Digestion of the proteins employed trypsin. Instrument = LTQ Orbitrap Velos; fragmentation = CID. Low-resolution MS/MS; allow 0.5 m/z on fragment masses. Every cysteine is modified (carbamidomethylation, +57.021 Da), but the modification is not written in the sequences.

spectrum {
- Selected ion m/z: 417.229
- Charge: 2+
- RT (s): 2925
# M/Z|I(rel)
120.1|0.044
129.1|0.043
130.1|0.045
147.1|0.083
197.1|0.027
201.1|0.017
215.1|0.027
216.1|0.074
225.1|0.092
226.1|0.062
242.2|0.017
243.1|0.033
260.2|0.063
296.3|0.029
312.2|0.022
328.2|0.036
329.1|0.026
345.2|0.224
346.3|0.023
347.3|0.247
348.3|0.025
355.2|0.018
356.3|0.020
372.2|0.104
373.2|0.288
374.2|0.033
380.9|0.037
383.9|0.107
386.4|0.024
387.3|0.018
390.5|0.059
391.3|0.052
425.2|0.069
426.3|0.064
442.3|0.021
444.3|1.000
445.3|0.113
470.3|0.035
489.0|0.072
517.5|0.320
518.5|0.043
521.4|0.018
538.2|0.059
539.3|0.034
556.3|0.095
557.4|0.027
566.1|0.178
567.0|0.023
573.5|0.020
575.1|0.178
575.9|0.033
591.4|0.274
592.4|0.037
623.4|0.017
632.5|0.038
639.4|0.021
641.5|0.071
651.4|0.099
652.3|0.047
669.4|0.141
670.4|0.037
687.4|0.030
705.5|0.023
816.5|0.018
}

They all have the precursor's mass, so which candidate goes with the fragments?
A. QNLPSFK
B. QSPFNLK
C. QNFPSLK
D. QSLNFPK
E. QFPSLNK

Select C (QNFPSLK). Matched b and y ions per candidate: 8 for A, 7 for B, 10 for C, 6 for D and 6 for E.

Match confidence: secure, 99%
Assignments:
120.1 imm F
129.1 y1-H2O
147.1 y1
215.1 a2
225.1 b2-H2O
242.2 y2-H2O
243.1 b2
260.2 y2
296.3 y5++
347.3 y3
372.2 b3-H2O
373.2 b3-NH3
374.2 b3-NH3 isotope
444.3 y4
445.3 y4 isotope
470.3 b4-NH3
556.3 b5-H2O
591.4 y5
592.4 y5 isotope
669.4 b6-H2O
687.4 b6
705.5 y6